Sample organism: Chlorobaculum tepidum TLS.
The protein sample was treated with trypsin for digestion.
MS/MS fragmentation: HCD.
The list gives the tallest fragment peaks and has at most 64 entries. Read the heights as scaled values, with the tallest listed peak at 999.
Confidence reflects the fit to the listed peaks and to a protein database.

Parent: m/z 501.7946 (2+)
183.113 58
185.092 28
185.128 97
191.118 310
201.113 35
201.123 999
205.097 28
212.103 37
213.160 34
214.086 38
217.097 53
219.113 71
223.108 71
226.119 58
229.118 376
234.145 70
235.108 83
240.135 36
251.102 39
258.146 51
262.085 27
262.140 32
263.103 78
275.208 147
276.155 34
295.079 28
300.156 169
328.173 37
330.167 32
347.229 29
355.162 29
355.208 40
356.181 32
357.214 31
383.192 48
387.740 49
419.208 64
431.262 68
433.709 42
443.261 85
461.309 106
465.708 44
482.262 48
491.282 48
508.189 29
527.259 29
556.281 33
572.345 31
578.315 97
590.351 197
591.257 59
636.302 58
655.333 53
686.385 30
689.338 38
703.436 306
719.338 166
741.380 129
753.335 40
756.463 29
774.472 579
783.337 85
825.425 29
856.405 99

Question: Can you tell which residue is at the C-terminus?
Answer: Lysine, i.e. K.

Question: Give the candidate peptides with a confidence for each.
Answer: DLALESVKK
Reliability: 99%

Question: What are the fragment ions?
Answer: 275.208 y2+; 461.309 y4+; 590.351 y5+; 703.436 y6+; 774.472 y7+; 387.740 y7++; 229.118 b2+; 300.156 b3+; 572.345 y5-H2O+; 756.463 y7-H2O+; 201.123 a2+; 185.128 int LA; 330.167 int LES
Probable co-eluting peptide: FDYSGSISK (2+), giving 234.145 y2+; 263.103 b2+; 347.229 y3+; 491.282 y5+; 578.315 y6+; 741.380 y7+; 856.405 y8+